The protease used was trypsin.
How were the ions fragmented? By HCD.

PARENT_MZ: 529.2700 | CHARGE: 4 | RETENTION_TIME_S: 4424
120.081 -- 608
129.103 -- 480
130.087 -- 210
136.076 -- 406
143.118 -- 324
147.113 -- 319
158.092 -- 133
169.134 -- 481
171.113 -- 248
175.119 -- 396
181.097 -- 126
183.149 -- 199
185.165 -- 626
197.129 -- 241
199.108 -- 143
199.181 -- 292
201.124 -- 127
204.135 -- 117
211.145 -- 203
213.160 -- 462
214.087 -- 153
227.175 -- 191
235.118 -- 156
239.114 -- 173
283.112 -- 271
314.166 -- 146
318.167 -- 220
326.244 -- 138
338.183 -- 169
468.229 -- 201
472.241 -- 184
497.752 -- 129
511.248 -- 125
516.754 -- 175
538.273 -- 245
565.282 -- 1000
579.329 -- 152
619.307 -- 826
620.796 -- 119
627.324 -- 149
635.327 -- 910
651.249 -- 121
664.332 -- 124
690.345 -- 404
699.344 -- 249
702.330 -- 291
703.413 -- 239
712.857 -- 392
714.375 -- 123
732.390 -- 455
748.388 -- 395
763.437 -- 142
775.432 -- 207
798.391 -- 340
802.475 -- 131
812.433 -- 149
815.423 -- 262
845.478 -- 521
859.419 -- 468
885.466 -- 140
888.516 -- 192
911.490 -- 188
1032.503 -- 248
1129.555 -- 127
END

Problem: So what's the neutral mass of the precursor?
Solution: 2113.051 Da, calculated as (m/z − 1.00728) × 4.

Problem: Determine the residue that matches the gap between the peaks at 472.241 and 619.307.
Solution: They sit 147.066 apart, and that matches phenylalanine (F) (residue mass 147.068).

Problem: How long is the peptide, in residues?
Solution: Number of residues: 18.

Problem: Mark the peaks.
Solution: 175.119 = y1 +R, 538.273 = y4 +PHE, 635.327 = y5 +P, 318.167 = y5 2+, 798.391 = y6 +Y, 468.229 = y7 2+ +H, 1032.503 = y8 +P, 516.754 = y8 2+, 1129.555 = y9 +P, 565.282 = y9 2+, 664.332 = y11 2+ +PT, 712.857 = y12 2+ +P, 472.241 = b4, 619.307 = b5 +F, 690.345 = b6 +A, 158.092 = y1-NH3, 171.113 = internal-PT-CO, 181.097 = internal-PT-H2O, 199.108 = internal-PT, 235.118 = internal-PH, 627.324 = internal-PPTPPH, 120.081 = Imm-F, 136.076 = Imm-Y

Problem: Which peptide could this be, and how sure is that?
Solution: DKLDFAPPTPPHYPPHER (prob. 0.90)

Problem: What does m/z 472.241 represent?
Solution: Assignment for m/z 472.241: b4, i.e. the first 4 residues (DKLD), charge 1+.

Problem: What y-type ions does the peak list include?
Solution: y1, y4, y5, y6, y7, y8, y9, y11 and y12.